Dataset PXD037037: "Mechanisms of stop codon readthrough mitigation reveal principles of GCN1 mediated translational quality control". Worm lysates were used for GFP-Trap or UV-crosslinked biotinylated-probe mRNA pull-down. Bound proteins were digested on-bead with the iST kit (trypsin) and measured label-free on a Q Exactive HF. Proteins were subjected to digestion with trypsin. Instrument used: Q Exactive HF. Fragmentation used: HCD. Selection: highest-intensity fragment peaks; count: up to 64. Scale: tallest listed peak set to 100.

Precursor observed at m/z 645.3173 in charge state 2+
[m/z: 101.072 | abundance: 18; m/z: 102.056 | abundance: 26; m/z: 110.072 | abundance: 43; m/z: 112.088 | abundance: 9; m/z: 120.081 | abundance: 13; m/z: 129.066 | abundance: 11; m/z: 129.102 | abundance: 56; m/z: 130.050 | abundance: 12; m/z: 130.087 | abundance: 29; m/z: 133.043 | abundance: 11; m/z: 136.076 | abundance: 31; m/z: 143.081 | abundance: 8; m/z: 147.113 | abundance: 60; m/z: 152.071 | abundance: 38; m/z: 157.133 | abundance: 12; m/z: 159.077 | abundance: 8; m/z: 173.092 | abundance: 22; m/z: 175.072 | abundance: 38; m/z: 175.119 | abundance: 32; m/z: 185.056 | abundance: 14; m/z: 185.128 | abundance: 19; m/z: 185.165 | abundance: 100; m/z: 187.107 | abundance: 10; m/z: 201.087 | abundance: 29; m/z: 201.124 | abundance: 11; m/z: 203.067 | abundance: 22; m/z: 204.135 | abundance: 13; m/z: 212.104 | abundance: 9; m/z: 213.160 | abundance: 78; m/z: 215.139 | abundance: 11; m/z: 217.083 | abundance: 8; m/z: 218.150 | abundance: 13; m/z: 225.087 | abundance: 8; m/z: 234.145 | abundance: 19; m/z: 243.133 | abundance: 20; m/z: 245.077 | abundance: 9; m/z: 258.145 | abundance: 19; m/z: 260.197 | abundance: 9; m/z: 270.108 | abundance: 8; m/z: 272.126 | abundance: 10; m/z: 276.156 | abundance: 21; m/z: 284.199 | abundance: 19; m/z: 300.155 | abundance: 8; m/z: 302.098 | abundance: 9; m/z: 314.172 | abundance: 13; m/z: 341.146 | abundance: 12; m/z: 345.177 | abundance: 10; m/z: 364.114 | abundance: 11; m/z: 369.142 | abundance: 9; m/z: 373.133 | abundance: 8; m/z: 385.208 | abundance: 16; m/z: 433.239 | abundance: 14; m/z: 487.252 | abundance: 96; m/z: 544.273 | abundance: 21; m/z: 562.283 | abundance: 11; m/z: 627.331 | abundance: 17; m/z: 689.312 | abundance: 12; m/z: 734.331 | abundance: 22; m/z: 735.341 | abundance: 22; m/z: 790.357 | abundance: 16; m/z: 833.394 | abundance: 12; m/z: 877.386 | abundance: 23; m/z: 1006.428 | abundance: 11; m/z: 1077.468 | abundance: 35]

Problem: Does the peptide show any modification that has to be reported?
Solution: No, there is none to report.

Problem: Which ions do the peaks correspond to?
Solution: 102.056 Imm-E | 129.102 y1-H2O | 130.087 y1-NH3 | 147.113 y1 | 185.165 a2 | 213.160 b2 | 258.145 y2-H2O | 276.156 y2 | 284.199 b3 | 314.172 int. LAE | 341.146 int. PNE | 487.252 y4 | 689.312 y6 | 790.357 y7 | 877.386 y8 | 1006.428 y9 | 1077.468 y10

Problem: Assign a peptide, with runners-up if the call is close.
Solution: VLAESTSDPNEK
Match confidence: very strong
Runners-up: none close